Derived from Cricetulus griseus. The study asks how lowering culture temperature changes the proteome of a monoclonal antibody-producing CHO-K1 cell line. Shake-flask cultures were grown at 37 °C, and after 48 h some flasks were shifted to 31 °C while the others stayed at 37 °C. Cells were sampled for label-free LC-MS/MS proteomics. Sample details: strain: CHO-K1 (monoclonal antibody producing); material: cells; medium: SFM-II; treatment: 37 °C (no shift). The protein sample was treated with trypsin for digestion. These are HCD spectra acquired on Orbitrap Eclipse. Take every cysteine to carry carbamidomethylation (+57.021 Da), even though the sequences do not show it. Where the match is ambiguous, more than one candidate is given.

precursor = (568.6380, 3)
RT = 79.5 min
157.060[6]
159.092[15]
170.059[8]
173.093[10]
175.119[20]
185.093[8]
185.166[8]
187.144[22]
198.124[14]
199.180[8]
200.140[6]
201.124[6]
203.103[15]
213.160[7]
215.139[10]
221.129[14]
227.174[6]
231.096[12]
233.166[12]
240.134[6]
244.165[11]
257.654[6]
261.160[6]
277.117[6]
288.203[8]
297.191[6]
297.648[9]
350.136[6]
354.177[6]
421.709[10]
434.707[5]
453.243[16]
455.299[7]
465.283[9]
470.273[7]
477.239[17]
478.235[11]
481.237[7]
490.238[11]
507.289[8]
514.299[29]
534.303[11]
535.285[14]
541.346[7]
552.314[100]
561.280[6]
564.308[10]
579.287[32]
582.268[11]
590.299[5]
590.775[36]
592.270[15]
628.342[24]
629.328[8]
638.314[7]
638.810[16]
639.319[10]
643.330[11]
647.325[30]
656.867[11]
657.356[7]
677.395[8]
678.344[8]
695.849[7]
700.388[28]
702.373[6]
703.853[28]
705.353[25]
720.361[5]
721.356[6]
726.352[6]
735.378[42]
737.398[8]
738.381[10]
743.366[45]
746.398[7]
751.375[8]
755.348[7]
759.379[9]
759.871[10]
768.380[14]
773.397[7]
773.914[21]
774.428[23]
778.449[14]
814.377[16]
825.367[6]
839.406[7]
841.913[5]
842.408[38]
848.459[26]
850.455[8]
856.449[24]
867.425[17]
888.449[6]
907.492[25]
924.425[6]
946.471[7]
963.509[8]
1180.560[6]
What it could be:
1) HQLAEVGLLDNPELR [high, 99%]
PTMs: none
Theoretical neutral mass: 1702.9002 Da
Source protein: F-box only protein 22 (Fbxo22, G3H0C8)
Fragment matches:
ion	m/z
y1	175.12
y4²⁺	257.65
y2	288.20
y4	514.30
b5-H2O	561.28
b5	579.29
y5	628.34
y6-NH3	726.35
b7	735.38
y6	743.37
b8	848.46
y7	856.45